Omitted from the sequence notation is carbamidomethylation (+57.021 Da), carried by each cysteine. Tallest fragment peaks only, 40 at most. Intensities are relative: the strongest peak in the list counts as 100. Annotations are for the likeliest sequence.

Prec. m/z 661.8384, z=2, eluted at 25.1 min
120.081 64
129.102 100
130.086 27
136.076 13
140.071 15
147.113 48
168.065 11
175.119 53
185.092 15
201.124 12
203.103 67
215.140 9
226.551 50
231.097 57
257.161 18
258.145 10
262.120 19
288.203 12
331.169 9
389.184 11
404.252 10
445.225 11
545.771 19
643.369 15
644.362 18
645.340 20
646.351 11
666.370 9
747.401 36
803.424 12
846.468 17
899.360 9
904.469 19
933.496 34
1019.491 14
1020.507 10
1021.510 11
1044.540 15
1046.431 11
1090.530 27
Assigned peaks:
129.102 → y1-H2O
120.081 → imm F
147.113 → y1
747.401 → y7
933.496 → y9
130.086 → y1-NH3
262.120 → b2
846.468 → y8
1044.540 → y10-NH3
646.351 → y6
258.145 → int(TGV)
404.252 → y4
Sequences that fit:
1) FNQSVTNQTGVK - 99%
Mods: none | Formula: C56H91N17O20 | Calculated monoisotopic mass: 1321.6626 Da | Precursor error: -0.3 ppm | Share of listed intensity explained: 41% | Species: Fervidobacterium pennivorans | Neutral mass: 1321.662 Da | Order taken from the database: F1-N2, N7-Q8, T9-V11

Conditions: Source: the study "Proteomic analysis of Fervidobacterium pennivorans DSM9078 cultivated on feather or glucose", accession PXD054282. Sampled organism(s): Fervidobacterium pennivorans DSM 9078. Experimental condition: strain: DSM 9078; genome: CP003260. Digested with trypsin. MS used: Orbitrap Exploris 480.